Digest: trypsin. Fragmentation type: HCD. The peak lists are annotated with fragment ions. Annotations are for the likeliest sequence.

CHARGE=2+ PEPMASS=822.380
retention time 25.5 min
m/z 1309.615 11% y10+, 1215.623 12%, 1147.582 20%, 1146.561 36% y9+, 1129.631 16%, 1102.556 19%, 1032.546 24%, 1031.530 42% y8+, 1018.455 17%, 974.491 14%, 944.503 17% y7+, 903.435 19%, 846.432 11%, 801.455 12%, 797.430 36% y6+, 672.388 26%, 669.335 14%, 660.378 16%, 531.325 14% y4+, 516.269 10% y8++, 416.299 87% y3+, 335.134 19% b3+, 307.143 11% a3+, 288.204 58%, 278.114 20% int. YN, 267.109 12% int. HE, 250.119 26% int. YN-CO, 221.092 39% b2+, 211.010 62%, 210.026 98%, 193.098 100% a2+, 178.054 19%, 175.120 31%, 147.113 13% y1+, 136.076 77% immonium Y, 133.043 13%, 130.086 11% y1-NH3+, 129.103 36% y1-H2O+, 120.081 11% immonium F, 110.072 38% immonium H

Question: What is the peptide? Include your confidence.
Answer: {"GYNYDSFHEDLRK": "99%"}

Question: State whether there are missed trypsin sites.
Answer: It contains 1, located after R12.

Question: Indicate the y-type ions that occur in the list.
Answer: y1, y3, y4, y6, y7, y8, y9 and y10.

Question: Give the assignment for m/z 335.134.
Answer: It is b3+ at m/z 335.134: the first 3 residues (GYN), charge 1+.